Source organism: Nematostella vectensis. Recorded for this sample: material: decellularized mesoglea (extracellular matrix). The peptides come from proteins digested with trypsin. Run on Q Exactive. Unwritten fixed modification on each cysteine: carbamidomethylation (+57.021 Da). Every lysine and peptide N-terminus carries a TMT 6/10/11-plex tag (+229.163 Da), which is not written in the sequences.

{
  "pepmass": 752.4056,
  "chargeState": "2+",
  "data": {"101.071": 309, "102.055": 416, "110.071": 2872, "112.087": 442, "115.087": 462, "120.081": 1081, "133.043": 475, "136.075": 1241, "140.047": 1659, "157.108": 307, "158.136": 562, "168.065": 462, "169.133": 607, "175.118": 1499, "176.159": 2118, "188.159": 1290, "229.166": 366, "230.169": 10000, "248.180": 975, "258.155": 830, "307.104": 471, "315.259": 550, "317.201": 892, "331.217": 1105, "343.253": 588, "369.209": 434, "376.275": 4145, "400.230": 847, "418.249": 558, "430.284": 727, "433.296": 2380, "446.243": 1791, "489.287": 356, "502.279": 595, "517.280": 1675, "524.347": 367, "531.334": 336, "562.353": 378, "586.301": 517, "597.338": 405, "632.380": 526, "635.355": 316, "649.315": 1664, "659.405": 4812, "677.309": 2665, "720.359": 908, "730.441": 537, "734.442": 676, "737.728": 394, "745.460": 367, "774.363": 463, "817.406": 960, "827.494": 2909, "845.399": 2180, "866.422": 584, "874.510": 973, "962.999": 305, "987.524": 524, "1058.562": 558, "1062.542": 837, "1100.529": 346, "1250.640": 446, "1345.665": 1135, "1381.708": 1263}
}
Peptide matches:
  SEACPAPWK	near certain
Modifications: only the fixed ones; Chemical formula: C62[13C]8H108N14[15N]2O18S; Mass error: +0.6 ppm; Share of listed intensity explained: 52%; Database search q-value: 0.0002; Observed mass: 1502.797 Da; Order not shown by the fragments: none
Fragment ions: 230.169 = whole tag, 659.405 = y3, 376.275 = y1, 827.494 = y5, 677.309 = b4, 845.399 = b6, 446.243 = b2, 517.280 = b3, 649.315 = a4, 817.406 = a6, 317.201 = b1, 418.249 = a2, 1058.562 = y7, 730.441 = y4, 987.524 = y6, 133.043 = immonium C(cam), 774.363 = b5, 102.055 = immonium E, 562.353 = y2, 489.287 = a3